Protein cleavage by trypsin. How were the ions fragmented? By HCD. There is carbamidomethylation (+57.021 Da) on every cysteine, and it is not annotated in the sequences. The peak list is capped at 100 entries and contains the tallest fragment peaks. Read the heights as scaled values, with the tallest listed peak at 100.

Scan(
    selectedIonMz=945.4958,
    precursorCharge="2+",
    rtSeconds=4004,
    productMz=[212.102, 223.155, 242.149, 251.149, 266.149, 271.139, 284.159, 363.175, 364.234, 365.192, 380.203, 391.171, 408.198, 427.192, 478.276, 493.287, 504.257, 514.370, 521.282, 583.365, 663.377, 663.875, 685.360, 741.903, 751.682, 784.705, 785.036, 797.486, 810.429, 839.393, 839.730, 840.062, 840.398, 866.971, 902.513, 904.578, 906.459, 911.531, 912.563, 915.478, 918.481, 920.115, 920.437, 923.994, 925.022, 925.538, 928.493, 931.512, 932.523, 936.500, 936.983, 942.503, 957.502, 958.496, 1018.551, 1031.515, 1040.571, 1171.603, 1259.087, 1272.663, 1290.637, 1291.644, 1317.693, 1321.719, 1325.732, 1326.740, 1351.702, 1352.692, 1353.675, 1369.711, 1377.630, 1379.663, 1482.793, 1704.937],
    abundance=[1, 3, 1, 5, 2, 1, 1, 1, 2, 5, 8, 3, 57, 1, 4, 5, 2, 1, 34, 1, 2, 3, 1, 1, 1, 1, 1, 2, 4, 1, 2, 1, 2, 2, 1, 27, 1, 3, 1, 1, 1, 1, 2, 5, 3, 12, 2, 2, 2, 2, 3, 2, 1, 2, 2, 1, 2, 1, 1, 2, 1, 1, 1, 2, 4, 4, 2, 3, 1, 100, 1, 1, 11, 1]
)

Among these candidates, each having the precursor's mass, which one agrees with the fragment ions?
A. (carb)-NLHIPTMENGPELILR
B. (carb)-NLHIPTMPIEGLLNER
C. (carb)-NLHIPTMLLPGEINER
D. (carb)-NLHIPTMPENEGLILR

A

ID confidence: 0.99
Peak labels: 514.37 is y4 | 797.49 is y7 +GPE | 911.53 is y8 +N | 1040.57 is y9 +E | 1171.60 is y10 +M | 1272.66 is y11 +T | 1369.71 is y12 +P | 685.36 is y12(2+) | 1482.79 is y13 +I | 741.90 is y13(2+) | 810.43 is y14(2+) +H | 866.97 is y15(2+) +L | 271.14 is b2 +(carb)-NL | 408.20 is b3 +H | 521.28 is b4 +I | 1351.70 is y12-H2O | 1352.69 is y12-NH3 | 391.17 is b3-NH3 | 504.26 is b4-NH3 | 380.20 is a3 | 493.29 is a4 | 936.98 is prec-NH3(2+) | 223.16 is int. LH-CO | 251.15 is int. LH | 364.23 is int. LHI